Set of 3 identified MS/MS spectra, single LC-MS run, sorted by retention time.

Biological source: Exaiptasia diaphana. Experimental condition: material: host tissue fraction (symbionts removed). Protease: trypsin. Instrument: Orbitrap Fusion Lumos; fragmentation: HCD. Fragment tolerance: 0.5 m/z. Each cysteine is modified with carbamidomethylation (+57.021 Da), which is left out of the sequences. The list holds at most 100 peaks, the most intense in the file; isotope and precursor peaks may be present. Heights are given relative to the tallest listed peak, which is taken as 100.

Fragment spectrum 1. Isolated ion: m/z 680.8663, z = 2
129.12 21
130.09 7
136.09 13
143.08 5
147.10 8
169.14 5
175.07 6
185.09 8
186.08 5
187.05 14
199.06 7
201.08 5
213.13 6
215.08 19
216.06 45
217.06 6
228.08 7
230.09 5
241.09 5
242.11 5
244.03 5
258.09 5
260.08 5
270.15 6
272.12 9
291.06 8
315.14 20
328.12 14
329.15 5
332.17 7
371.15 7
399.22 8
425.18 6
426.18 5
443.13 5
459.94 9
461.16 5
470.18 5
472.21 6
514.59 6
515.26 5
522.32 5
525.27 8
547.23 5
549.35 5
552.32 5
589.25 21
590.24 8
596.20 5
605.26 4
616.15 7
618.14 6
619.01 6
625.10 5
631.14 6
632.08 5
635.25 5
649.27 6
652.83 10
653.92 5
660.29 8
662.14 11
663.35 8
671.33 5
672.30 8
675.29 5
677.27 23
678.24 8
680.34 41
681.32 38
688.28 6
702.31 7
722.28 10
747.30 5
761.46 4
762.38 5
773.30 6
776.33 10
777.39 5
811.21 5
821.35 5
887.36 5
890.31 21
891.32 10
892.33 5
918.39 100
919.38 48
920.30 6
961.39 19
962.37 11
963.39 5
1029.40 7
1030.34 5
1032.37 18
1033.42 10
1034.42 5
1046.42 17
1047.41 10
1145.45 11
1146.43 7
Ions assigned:
- 918.39: y8
- 919.38: y8 isotope
- 216.06: b2
- 315.14: b3
- 1046.42: y9
- 136.09: imm(Y)
- 1145.45: y10
- 1047.41: y9 isotope
- 722.28: y6
- 459.94: y8(2+)
- 272.12: y2
- 1029.40: y9-NH3
- 199.06: b2-NH3
- 1146.43: y10 isotope
- 371.15: y3
- 175.07: y1
- 425.18: b4-H2O
- 472.21: y4
- 443.13: b4
- 1030.34: y9-NH3 isotope
- 821.35: y7
- 635.25: y5
- 522.32: b5-H2O
Leading candidate: TNVQPVSYTVPR - 99%

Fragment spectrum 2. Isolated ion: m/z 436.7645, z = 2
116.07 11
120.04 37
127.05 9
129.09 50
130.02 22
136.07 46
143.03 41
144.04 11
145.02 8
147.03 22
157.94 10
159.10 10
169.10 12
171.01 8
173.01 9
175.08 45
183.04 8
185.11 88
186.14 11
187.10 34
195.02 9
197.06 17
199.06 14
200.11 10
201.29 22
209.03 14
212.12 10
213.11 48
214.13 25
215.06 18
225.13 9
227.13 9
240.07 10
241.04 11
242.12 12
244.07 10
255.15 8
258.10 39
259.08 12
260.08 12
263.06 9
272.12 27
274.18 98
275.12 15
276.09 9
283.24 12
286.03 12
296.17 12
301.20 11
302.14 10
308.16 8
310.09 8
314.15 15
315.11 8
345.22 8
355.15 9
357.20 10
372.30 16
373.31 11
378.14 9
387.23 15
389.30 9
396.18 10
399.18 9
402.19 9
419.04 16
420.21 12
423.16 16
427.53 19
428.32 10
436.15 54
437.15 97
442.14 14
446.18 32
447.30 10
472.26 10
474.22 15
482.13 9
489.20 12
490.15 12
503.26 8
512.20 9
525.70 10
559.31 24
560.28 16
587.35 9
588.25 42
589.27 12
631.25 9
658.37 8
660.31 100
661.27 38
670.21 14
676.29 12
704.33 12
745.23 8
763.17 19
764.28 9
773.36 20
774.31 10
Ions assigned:
- 660.31: y6
- 274.18: y2
- 185.11: a2
- 213.11: b2
- 175.08: y1
- 661.27: y6 isotope
- 446.18: y4
- 559.31: y5
- 773.36: y7
- 314.15: b3
- 296.17: b3-H2O
- 774.31: y7 isotope
- 447.30: y4 isotope
Leading candidate: VLTLGDVR - 98%

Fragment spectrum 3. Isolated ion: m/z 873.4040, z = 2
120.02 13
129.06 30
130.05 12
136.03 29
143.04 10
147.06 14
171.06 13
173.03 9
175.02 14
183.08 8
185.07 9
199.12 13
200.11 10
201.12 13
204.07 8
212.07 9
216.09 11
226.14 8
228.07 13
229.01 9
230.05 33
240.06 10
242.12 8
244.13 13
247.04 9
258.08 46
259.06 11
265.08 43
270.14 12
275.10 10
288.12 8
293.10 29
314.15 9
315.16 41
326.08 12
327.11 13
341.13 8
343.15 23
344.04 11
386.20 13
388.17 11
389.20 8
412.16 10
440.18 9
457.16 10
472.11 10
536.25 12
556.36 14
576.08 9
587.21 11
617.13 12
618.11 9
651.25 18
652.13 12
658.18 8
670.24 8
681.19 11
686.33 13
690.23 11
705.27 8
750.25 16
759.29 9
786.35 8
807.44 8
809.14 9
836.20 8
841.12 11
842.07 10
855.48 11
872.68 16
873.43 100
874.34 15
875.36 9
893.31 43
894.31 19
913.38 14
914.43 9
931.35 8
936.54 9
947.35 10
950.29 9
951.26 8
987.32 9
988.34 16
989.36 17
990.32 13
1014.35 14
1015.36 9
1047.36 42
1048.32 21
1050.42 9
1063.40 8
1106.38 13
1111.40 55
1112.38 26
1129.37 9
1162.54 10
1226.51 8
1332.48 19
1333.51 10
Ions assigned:
- 1111.40: y9
- 265.08: a2
- 129.06: y1-H2O
- 293.10: b2
- 136.03: imm(Y)
- 1112.38: y9 isotope
- 651.25: y5
- 750.25: y6
- 1014.35: y8
- 913.38: y7
- 556.36: y9(2+)
- 147.06: y1
- 536.25: y4
- 617.13: b5-H2O
- 388.17: b3-H2O
- 275.10: b2-H2O
- 457.16: y7(2+)
- 914.43: y7 isotope
- 1015.36: y8 isotope
- 1226.51: y10
Leading candidate: EYLNDPTYVDM[+15.9949]IEK - 99%